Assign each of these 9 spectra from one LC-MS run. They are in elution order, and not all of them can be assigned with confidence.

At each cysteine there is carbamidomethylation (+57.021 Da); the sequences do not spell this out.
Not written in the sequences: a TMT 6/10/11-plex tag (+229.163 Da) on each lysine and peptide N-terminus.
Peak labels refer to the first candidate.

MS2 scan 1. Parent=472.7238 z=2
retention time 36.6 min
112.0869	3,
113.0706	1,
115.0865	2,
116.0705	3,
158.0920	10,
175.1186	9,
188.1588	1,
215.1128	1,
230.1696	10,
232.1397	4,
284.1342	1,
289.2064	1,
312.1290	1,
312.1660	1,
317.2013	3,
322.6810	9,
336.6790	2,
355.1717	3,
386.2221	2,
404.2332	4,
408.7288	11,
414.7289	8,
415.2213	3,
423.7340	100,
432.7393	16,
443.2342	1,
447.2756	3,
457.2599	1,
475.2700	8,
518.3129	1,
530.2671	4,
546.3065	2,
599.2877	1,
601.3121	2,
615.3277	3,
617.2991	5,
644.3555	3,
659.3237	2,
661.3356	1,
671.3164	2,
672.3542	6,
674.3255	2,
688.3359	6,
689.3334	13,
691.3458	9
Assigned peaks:
175.1186 → y1 +R
232.1397 → y2 +G
317.2013 → b1 +S
404.2332 → b2 +S
475.2700 → b3 +A
546.3065 → b4 +A
158.0920 → y1-NH3
215.1128 → y2-NH3
443.2342 → y5-H3PO4
530.2671 → y6-H3PO4
386.2221 → b2-H2O
457.2599 → b3-H2O
615.3277 → b5-H3PO4
672.3542 → b6-H3PO4
289.2064 → a1
447.2756 → a3
518.3129 → a4
423.7340 → p-H3PO4^2
112.0869 → imm R-NH3
230.1696 → cleaved tag
Best candidate: SSAAS[+79.9663]GR
Probability: 90%
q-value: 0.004

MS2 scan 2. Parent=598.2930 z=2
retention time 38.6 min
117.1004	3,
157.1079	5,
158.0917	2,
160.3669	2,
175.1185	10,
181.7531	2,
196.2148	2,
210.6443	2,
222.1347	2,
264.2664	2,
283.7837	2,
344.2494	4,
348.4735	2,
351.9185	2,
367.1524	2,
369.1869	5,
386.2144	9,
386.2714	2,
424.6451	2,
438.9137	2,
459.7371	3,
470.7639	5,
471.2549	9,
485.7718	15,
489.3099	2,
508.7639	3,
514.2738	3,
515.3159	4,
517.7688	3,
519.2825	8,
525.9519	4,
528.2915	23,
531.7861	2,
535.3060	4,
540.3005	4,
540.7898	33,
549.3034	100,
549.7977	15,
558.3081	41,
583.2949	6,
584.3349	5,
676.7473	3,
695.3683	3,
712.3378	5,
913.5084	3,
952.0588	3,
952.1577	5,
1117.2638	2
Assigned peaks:
175.1185 → y1 +R
386.2144 → y4 +PGG
514.2738 → y5 +Q
386.2714 → b1 +R
515.3159 → b2 +E
157.1079 → y1-H2O
158.0917 → y1-NH3
369.1869 → y4-NH3
583.2949 → y6-H3PO4
712.3378 → y7-H3PO4
584.3349 → b3-H3PO4
549.3034 → p-H3PO4^2
Best candidate: RES[+79.9663]QPGGR
Probability: 85%
Close rivals: something unlisted (15%)
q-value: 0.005

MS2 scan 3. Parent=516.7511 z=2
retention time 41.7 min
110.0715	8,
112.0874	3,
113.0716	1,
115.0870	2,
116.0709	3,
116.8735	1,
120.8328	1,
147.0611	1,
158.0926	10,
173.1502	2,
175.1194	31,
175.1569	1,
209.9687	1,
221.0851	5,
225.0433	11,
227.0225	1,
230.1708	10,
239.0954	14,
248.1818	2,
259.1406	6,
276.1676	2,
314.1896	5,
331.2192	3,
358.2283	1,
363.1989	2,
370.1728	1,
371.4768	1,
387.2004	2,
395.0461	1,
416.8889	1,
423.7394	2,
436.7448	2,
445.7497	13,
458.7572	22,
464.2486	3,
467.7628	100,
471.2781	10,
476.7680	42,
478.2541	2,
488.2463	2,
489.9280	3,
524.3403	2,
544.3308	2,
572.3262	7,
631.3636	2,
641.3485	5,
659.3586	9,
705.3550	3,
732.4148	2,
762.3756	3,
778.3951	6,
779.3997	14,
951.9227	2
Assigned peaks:
175.1194 → y1 +R
276.1676 → y2 +T
363.1989 → y3 +S
464.2486 → y4 +T
331.2192 → b1 +T
158.0926 → y1-NH3
259.1406 → y2-NH3
471.2781 → b3-H3PO4
572.3262 → b4-H3PO4
659.3586 → b5-H3PO4
467.7628 → p-H3PO4^2
112.0874 → imm R-NH3
230.1708 → cleaved tag
Best candidate: TGT[+79.9663]TSTR
Probability: 80%
Close rivals: something unlisted (20%)

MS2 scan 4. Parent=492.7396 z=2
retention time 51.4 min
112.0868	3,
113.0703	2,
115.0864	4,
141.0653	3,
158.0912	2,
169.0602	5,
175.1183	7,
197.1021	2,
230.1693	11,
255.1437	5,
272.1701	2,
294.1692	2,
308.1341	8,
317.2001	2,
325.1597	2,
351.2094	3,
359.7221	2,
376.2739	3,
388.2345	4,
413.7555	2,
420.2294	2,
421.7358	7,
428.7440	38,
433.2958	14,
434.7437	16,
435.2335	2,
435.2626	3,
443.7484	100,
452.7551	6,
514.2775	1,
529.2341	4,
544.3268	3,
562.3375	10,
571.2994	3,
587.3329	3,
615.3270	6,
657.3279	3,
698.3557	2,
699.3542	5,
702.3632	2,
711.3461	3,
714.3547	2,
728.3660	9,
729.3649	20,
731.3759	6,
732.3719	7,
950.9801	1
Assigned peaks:
175.1183 → y1 +R
272.1701 → y2 +P
317.2001 → b1 +S
388.2345 → b2 +A
158.0912 → y1-NH3
255.1437 → y2-NH3
514.2775 → b4-H3PO4
615.3270 → b5-H3PO4
443.7484 → p-H3PO4^2
112.0868 → imm R-NH3
230.1693 → cleaved tag
Best candidate: SAGS[+79.9663]TPR
Probability: 20%
Close rivals: SAGST[+79.9663]PR (20%); something unlisted (60%)
Too few site-determining ions to place the modification firmly.

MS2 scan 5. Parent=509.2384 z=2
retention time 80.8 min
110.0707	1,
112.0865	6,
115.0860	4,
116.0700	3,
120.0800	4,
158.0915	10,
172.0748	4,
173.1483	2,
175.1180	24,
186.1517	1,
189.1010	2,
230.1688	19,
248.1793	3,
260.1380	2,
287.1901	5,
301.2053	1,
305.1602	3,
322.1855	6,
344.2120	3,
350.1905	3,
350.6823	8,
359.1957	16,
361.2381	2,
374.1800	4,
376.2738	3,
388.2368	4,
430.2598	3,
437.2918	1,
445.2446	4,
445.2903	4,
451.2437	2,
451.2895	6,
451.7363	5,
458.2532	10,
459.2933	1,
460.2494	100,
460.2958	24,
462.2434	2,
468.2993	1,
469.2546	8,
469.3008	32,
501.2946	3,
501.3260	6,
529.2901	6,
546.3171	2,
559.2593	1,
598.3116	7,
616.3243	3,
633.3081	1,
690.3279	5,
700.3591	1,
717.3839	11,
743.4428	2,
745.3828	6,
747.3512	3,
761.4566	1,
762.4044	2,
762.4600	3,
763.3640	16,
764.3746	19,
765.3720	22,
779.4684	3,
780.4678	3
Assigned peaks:
175.1180 → y1 +R
322.1855 → y2 +F
287.1901 → b1 +G
344.2120 → b2 +G
458.2532 → b3 +N
529.2901 → b4 +A
158.0915 → y1-NH3
305.1602 → y2-NH3
462.2434 → y4-H3PO4
633.3081 → y6-H3PO4
598.3116 → b5-H3PO4
745.3828 → b6-H3PO4
430.2598 → a3
501.2946 → a4
460.2494 → p-H3PO4^2
112.0865 → imm R-NH3
120.0800 → imm F
230.1688 → cleaved tag
Best candidate: GGNAS[+79.9663]FR
Probability: 90%
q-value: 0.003

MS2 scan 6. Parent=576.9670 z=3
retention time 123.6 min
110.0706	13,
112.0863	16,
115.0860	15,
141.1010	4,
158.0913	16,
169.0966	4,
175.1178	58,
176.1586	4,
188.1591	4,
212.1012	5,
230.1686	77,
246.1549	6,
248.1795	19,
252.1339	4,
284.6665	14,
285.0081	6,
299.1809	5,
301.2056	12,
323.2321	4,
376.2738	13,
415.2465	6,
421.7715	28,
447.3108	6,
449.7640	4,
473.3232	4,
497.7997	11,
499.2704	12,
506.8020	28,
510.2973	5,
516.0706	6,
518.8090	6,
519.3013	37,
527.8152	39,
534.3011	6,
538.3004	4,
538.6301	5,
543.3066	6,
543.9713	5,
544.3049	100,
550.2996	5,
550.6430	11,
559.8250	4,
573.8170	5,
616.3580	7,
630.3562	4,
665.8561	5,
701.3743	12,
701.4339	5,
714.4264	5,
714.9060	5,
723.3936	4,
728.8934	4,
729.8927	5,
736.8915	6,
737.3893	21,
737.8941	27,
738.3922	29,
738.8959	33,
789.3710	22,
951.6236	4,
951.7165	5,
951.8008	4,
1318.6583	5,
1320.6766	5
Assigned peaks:
175.1178 → y1 +R
246.1549 → y2 +A
301.2056 → b1 +A
415.2465 → b2 +N
543.3066 → b3 +Q
789.3710 → b5 +MD
573.8170 → b6^2 +K
630.3562 → b7^2 +L
158.0913 → y1-NH3
421.7715 → y6-H3PO4^2
665.8561 → y10-H3PO4^2
728.8934 → b10-H3PO4^2
544.3049 → p-H3PO4^3
112.0863 → imm R-NH3
230.1686 → cleaved tag
Best candidate: ANQMDKLGS[+79.9663]AR
Probability: 95%
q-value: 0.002

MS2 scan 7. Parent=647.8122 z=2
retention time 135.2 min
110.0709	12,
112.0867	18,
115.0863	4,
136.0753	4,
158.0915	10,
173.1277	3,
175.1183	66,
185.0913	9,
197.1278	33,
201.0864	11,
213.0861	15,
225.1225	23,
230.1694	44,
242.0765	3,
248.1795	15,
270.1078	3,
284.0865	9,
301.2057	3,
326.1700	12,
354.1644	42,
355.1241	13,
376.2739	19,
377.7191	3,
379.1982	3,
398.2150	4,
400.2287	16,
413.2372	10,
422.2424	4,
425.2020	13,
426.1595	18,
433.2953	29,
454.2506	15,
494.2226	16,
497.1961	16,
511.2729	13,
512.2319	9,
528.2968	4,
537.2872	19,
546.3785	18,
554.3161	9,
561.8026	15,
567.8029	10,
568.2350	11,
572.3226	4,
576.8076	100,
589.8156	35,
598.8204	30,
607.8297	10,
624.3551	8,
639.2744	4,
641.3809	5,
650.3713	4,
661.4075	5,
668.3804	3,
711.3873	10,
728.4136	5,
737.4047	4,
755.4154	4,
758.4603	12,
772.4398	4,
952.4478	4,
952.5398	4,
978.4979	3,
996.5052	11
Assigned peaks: none made
Best candidate: no confident match

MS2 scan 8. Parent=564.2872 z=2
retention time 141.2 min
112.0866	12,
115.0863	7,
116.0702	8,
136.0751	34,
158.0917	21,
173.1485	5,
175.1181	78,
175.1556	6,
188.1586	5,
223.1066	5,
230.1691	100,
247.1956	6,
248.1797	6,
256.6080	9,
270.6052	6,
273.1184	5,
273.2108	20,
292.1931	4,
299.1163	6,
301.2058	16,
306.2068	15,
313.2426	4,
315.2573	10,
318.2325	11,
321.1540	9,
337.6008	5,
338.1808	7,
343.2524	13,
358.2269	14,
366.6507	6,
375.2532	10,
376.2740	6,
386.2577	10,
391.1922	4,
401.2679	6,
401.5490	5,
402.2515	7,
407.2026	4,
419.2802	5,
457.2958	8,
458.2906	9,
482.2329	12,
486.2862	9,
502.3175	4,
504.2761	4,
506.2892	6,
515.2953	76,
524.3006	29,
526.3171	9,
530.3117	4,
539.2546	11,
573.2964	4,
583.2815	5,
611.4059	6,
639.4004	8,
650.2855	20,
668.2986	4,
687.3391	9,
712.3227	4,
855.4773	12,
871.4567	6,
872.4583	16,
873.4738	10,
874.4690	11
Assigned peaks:
175.1181 → y1 +R
391.1922 → y3 +TD
504.2761 → y4 +L
343.2524 → b1 +I
457.2958 → b2 +N
158.0917 → y1-NH3
273.1184 → y2-NH3
573.2964 → y5-H3PO4
687.3391 → y6-H3PO4
526.3171 → b3-H3PO4
639.4004 → b4-H3PO4
855.4773 → b6-H3PO4
315.2573 → a1
515.2953 → p-H3PO4^2
112.0866 → imm R-NH3
230.1691 → cleaved tag
Best candidate: INS[+79.9663]LTDR
Probability: 80%
Close rivals: something unlisted (20%)

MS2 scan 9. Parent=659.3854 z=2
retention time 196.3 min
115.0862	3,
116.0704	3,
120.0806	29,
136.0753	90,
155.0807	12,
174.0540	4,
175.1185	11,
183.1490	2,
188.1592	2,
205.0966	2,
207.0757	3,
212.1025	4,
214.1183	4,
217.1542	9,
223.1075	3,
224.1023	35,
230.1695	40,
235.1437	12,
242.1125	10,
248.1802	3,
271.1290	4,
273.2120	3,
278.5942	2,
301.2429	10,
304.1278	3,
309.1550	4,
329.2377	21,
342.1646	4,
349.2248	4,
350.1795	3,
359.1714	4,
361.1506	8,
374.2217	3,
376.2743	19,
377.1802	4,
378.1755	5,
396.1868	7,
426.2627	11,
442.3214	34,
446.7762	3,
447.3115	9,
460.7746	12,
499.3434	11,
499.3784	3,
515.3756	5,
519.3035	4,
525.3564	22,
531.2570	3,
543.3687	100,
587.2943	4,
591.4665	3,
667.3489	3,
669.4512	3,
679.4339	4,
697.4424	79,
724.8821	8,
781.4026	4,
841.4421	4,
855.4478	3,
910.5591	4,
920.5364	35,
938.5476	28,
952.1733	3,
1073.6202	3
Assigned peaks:
217.1542 → y2 +VV
329.2377 → b1 +V
442.3214 → b2 +L
543.3687 → b3 +T
697.4424 → b5 +PG
938.5476 → b8 +PGS
525.3564 → b3-H2O
679.4339 → b5-H2O
920.5364 → b8-H2O
301.2429 → a1
515.3756 → a3
669.4512 → a5
910.5591 → a8
155.0807 → internal PG
212.1025 → internal GPG
224.1023 → internal PGS-H2O
242.1125 → internal PGS
309.1550 → internal PGPG
396.1868 → internal PGPGS
136.0753 → imm Y
230.1695 → cleaved tag
Best candidate: VLTPGPGSYVV
Probability: 75%
Close rivals: something unlisted (25%)

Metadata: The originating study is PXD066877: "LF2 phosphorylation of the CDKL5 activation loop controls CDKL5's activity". The biological source of the sample is Chlamydomonas reinhardtii. Sample conditions: method: TMT 6-plex, Q Exactive Plus. Digestion of the proteins employed trypsin. Peptide fragmentation: HCD.